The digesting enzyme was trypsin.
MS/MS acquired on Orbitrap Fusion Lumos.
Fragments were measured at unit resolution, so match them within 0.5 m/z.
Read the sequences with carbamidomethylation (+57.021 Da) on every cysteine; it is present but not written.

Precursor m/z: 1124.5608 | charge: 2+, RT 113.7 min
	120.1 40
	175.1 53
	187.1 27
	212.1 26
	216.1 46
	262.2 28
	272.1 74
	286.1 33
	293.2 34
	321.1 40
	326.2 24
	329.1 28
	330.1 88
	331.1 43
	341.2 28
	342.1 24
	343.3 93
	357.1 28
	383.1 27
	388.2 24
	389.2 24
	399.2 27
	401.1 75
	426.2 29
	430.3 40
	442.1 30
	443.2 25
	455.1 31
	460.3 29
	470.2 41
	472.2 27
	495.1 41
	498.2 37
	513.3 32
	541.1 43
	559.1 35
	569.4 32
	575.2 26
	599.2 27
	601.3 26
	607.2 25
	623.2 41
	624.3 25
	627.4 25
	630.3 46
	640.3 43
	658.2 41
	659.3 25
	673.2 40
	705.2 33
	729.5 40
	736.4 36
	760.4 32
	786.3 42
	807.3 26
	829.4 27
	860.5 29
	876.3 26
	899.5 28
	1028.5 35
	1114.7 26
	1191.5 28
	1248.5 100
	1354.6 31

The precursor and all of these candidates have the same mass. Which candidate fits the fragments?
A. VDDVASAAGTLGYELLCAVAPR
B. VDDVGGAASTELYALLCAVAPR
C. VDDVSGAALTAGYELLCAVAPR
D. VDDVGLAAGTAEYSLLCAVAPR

A, that is, VDDVASAAGTLGYELLCAVAPR.

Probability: 0.90
Fragment annotation:
m/z 175.1: y1
m/z 187.1: a2
m/z 272.1: y2
m/z 326.2: y3-NH3
m/z 330.1: b3
m/z 343.3: y3
m/z 442.1: y4
m/z 472.2: a5
m/z 513.3: y5
m/z 640.3: b7-H2O
m/z 658.2: b7
m/z 673.2: y6
m/z 729.5: b8
m/z 760.4: y14++
m/z 786.3: y7 or b9
m/z 899.5: y8
m/z 1028.5: y9
m/z 1191.5: y10
m/z 1248.5: y11